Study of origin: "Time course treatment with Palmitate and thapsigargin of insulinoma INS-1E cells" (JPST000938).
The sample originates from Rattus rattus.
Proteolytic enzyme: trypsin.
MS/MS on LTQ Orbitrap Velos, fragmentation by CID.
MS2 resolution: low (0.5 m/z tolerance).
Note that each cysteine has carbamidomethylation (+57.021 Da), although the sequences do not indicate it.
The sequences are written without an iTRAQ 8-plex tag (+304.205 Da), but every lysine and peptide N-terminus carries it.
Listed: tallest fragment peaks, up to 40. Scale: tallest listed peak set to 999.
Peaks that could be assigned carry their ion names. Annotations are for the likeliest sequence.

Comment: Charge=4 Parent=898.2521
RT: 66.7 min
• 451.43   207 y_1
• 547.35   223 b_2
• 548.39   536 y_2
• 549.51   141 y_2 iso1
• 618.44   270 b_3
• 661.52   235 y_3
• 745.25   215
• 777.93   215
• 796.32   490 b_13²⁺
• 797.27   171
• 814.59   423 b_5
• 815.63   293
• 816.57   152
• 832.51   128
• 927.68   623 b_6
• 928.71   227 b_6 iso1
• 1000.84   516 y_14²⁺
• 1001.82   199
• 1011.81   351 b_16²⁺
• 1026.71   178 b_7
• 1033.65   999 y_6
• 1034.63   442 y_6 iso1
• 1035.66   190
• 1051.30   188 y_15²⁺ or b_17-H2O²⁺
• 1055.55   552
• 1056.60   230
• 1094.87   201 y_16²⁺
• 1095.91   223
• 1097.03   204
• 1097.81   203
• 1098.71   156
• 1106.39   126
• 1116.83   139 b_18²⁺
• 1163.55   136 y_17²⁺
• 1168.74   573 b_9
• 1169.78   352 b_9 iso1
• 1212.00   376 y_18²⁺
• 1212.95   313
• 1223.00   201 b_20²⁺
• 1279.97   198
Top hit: LEAPVLVAAPHSTFFDPIVLLPCDLPK, carrying a sodium ion in place of a proton (+21.982 Da) at an undetermined site (0.90)
Protein match: 1-acylglycerol-3-phosphate O-acyltransferase 7 (Lysophosphatidic acid acyltransferase, eta) (Predicted) (Lpcat4, A6HP43); Protein positions: 119-145